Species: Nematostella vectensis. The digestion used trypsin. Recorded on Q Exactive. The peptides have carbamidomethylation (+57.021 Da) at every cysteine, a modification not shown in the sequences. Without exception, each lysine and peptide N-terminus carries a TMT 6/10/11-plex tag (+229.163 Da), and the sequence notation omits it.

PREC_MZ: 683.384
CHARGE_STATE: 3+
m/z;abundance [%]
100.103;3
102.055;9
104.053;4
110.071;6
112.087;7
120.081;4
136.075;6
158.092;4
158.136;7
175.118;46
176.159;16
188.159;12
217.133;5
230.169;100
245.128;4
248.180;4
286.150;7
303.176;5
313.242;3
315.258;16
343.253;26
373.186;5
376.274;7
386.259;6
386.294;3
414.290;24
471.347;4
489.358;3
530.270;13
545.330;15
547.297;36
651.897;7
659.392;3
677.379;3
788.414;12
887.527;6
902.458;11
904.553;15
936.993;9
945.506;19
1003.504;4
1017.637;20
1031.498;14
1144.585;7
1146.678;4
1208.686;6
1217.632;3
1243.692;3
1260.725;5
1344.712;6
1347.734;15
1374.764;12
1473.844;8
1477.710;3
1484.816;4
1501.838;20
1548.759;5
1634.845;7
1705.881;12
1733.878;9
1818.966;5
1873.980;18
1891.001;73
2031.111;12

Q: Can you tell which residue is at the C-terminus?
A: Arginine (R)

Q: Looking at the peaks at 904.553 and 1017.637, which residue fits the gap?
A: The gap amounts to 113.084; the matching residue is leucine or isoleucine (L/I) at residue mass 113.084.

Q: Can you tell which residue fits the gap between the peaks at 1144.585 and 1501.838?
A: A difference of 357.253 is observed; it matches lysine (K) with a TMT 6/10/11-plex tag, residue mass 357.258.

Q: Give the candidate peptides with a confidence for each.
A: LAMENNEIKPFQR
Conf.: 0.99

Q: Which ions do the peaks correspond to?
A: 175.118 y1 | 303.176 y2 | 547.297 y4 | 904.553 y5 | 1017.637 y6 | 1146.678 y7 | 1260.725 y8 | 1374.764 y9 | 1634.845 y11 | 1705.881 y12 | 343.253 b1 | 414.290 b2 | 545.330 b3 | 788.414 b5 | 902.458 b6 | 1031.498 b7 | 1144.585 b8 | 1501.838 b9 | 158.092 y1-NH3 | 286.150 y2-NH3 | 530.270 y4-NH3 | 887.527 y5-NH3 | 1243.692 y8-NH3 | 1484.816 b9-NH3 | 315.258 a1 | 386.294 a2 | 1003.504 a7 | 1473.844 a9 | 677.379 prec-H2O 3+ | 217.133 internal PF-CO | 245.128 internal PF | 373.186 internal PFQ | 471.347 internal IK | 102.055 Imm-E | 104.053 Imm-M | 112.087 Imm-R-NH3 | 120.081 Imm-F | 230.169 tag ion

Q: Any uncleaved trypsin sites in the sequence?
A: Count: 0.

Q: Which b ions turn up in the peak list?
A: b1, b2, b3, b5, b6, b7, b8 and b9.

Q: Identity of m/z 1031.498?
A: The signal at m/z 1031.498 is annotated b7: the first 7 residues (LAMENNE), charge 1+.

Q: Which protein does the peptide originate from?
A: GB1/RHD3-type G domain-containing protein (NEMVEDRAFT_v1g99345, A7RZT7), residues 172 to 184.